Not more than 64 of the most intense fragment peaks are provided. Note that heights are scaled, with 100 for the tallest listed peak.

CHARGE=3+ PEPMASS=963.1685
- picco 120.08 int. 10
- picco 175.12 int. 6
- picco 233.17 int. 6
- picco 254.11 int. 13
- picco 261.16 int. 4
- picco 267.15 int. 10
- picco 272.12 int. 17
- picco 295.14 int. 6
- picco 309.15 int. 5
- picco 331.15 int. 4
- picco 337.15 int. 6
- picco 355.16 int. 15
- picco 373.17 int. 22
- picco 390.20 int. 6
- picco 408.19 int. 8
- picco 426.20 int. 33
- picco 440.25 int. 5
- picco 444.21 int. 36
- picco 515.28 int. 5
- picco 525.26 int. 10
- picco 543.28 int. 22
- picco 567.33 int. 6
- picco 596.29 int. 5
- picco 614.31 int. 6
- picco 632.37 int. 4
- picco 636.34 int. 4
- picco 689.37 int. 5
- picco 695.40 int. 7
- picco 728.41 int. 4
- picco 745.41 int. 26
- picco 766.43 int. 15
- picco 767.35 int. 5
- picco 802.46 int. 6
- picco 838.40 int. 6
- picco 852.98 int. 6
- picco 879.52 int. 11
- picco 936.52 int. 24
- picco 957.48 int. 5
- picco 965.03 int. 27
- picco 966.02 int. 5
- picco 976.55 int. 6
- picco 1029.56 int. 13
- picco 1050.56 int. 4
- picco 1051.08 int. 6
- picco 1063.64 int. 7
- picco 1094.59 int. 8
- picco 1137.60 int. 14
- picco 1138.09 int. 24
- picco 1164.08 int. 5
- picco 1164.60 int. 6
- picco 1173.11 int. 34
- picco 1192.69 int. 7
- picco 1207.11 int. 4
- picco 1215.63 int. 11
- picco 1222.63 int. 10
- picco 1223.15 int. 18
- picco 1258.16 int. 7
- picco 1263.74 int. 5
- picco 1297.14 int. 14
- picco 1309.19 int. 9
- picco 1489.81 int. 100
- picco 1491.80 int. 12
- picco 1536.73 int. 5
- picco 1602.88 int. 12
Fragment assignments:
- y1, 175.12
- b2-H2O, 254.11
- b2, 272.12
- b3-H2O, 355.16
- b3, 373.17
- b4-H2O, 426.20
- b4, 444.21
- a5, 515.28
- b5-H2O, 525.26
- b5, 543.28
- y5, 567.33
- b6-H2O, 596.29
- b6, 614.31
- y12(2+), 632.37
- y6, 695.40
- y14(2+), 745.41
- y7, 766.43
- y8, 879.52
- y18(2+), 936.52
- precursor-NH3(3+), 957.48
- y19(2+), 965.03
- y20(2+), 1029.56
- y10, 1063.64
- y22(2+), 1137.60
- y23-H2O(2+), 1164.08
- y23-NH3(2+), 1164.60
- y23(2+), 1173.11
- y11, 1192.69
- y24(2+), 1222.63
- y25(2+), 1258.16
- y12, 1263.74
- y14, 1489.81
- y15, 1602.88
Peptide: (+42.01)-TQTAVASEEGPATLPEAEALLAQHAALR
Posterior probability: 0.99
Mods: acetylation on the N-terminus
Formula: C124H203N35O44
Error: +3.9 ppm
Explained intensity: 70%
Precursor neutral mass: 2886.484 Da
Order not shown by the fragments: T1-Q2, S7-E8, P11-T13, P15-E16, A19-L20, H24-L27

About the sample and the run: Sampled organism(s): Homo sapiens. Digestion enzyme: trypsin. Fragmentation was done with HCD.